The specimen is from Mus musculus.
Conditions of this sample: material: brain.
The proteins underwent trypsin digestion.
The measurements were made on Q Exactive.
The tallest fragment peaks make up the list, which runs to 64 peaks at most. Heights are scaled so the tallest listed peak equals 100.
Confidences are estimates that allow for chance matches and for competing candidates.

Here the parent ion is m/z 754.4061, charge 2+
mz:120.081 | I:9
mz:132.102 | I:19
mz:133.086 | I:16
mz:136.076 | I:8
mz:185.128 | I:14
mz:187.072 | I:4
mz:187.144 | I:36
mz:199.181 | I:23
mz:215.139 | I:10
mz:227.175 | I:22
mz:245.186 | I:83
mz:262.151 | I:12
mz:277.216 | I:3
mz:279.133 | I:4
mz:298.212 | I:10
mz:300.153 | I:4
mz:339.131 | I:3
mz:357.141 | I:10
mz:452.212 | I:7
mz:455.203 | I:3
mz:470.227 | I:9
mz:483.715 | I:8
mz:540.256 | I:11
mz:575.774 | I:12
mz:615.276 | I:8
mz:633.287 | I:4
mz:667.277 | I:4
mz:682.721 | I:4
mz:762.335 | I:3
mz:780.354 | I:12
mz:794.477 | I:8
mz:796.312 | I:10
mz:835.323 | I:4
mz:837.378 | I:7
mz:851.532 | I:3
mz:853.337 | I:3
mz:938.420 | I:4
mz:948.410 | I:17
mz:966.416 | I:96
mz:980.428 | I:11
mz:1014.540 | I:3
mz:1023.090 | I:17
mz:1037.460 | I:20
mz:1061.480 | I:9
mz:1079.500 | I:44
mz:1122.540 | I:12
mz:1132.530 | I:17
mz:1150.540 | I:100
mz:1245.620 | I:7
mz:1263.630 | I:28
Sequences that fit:
1) LGPSDYFGEIALLL: secure, 99%
PTMs: none; Elemental formula: C72H110N14O21; Calculated monoisotopic mass: 1506.7970 Da; Precursor mass error: +0.4 ppm; Bonds covered: 9 of 13; Source protein: cAMP-dependent protein kinase type I-beta regulatory subunit (Prkar1b, P12849); Organism: Mus musculus; Peptide ends: one end was not made by the enzyme; Order not shown by the fragments: L1-D5
What each peak is: 120.081 is imm F, 132.102 is y1, 136.076 is imm Y, 185.128 is IA internal, 187.072 is GE internal, 227.175 is y2-H2O, 245.186 is y2, 298.212 is IAL internal, 300.153 is GEI internal, 357.141 is GPSD internal, 452.212 is b5-H2O, 470.227 is b5, 615.276 is b6-H2O, 633.287 is b6, 780.354 is b7, 837.378 is b8, 938.420 is a9, 948.410 is b9-H2O, 966.416 is b9, 1079.500 is b10, 1122.540 is a11, 1132.530 is b11-H2O, 1150.540 is b11, 1245.620 is b12-H2O, 1263.630 is b12